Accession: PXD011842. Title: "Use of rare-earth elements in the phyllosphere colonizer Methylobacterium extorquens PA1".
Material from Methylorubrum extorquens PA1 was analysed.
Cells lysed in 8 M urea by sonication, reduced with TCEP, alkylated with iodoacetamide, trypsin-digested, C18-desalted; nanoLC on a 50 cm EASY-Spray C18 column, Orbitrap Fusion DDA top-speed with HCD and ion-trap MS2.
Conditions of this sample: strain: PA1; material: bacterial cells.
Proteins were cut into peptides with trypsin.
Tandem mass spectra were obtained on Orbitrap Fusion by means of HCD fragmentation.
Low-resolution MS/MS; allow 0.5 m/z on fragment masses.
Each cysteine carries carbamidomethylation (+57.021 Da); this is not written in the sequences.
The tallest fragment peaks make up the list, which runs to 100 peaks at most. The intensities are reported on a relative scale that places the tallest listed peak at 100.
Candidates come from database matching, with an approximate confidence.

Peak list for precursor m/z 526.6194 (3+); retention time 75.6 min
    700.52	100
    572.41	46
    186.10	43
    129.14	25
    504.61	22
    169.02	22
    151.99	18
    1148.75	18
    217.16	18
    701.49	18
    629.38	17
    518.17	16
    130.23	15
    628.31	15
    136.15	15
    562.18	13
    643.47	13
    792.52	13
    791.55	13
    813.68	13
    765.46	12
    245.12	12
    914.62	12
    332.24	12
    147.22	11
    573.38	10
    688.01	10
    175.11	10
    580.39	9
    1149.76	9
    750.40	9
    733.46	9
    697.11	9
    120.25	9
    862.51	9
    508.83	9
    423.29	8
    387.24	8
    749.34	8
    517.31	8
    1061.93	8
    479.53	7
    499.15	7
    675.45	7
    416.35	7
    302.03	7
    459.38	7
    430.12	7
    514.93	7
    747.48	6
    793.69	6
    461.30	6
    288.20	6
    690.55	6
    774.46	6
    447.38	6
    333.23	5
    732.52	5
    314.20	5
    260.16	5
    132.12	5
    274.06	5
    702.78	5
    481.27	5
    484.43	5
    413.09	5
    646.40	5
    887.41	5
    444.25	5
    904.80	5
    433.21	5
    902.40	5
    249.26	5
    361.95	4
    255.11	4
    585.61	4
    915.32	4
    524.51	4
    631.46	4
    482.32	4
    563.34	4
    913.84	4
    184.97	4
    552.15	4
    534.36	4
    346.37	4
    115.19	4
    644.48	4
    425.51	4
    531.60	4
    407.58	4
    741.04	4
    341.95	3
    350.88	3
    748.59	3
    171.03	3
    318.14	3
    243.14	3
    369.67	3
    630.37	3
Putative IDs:
1. GQPFSFTIGAGQVIR	secure, 99%
Molecular formula: C72H112N20O20
Calculated monoisotopic mass: 1576.8362 Da
Error: +0.1 ppm
Matched intensity: 38%
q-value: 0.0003
From protein: Peptidyl-prolyl cis-trans isomerase (Mchl_5109, B7KU82)
Stretches of unproven order: G1-Q2, P3-F4, G11-Q12
Peak labels: 175.11 is y1, 288.20 is y2, 387.24 is y3, 572.41 is y5, 643.47 is y6, 700.52 is y7, 350.88 is y7(2+), 813.68 is y8, 914.62 is y9, 1148.75 is y11, 697.11 is y13(2+), 186.10 is b2, 517.31 is b5, 765.46 is b7, 688.01 is y13-18(2+), 120.25 is imm(F), 573.38 is y5+i, 644.48 is y6+i, 701.49 is y7+i, 1149.76 is y11+i